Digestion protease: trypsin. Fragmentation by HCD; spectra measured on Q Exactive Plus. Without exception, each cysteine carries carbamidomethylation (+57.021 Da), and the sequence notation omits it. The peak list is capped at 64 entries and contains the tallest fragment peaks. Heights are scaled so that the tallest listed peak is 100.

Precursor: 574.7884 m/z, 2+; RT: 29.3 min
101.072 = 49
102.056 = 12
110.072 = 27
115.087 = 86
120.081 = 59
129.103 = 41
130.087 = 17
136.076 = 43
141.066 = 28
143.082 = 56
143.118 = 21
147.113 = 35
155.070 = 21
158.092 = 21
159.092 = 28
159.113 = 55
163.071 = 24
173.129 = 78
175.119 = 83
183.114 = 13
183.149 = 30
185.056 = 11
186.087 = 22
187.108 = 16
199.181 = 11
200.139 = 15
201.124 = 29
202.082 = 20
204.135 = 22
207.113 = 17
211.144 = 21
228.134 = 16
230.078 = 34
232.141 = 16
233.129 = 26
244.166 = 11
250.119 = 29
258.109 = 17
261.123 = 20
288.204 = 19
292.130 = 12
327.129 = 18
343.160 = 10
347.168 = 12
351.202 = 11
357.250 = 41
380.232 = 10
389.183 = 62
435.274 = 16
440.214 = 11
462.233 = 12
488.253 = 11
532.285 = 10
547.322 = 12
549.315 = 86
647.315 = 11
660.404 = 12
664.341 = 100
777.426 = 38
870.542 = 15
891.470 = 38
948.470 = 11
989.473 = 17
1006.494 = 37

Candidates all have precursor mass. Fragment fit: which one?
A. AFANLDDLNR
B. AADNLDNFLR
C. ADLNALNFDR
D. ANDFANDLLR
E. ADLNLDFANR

B, AADNLDNFLR. b and y ions matched: 1 for A, 10 for B, 2 for C, 4 for D and 1 for E.

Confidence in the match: confident, 99%
Fragment matches: a_2 at 115.087 | imm(F) at 120.081 | b_2 at 143.082 | y_1-NH3 at 158.092 | y_1 at 175.119 | b_3 at 258.109 | y_2 at 288.204 | internal-DNL at 343.160 | y_3 at 435.274 | y_4-NH3 at 532.285 | y_4 at 549.315 | y_5-NH3 at 647.315 | y_5 at 664.341 | y_6 at 777.426 | y_7 at 891.470 | y_8-NH3 at 989.473 | y_8 at 1006.494